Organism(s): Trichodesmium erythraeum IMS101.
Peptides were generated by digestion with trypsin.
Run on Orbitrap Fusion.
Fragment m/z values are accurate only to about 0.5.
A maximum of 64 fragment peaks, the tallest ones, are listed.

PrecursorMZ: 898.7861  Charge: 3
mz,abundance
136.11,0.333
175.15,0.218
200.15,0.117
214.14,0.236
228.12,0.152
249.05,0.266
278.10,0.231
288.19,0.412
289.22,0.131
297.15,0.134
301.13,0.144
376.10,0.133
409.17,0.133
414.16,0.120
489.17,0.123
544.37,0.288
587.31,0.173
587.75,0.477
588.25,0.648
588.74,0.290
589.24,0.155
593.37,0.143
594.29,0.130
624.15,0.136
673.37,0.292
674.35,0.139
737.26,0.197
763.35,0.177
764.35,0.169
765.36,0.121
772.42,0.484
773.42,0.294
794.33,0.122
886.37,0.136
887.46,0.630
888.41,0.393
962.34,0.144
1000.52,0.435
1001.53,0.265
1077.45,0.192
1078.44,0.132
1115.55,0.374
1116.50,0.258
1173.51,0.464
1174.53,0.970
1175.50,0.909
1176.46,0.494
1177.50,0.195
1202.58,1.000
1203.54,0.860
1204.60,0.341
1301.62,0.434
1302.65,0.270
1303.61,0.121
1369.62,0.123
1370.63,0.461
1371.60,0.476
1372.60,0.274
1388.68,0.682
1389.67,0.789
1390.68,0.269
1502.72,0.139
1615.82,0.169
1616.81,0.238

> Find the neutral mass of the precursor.
M = (m/z − 1.00728) × 3 = 2693.336 Da.

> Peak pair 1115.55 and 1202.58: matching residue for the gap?
Taking the difference yields 87.03, in agreement with serine (S), residue mass 87.03.

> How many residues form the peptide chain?
The peptide has 24 residues.

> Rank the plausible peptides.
{"TM[Oxidation]C[Carbamidomethyl]TNLGVSVNLSVSDIDVEQIKR": "99%"}

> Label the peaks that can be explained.
y10 = 1202.58, y10 isotope = 1203.54, y12 = 1388.68, y7 = 887.46, y6 = 772.42, y8 = 1000.52, y11 = 1301.62, y7 isotope = 888.41, y9 = 1115.55, y6 isotope = 773.42, y5 = 673.37, y4 = 544.37, y11 isotope = 1302.65, b2 = 249.05, y8 isotope = 1001.53, y9 isotope = 1116.50, y1 = 175.15, b6 = 737.26, y14 = 1615.82, b9-18 or b18^2+ = 962.34, y5 isotope = 674.35, b5 = 624.15, b3 = 409.17, b7 = 794.33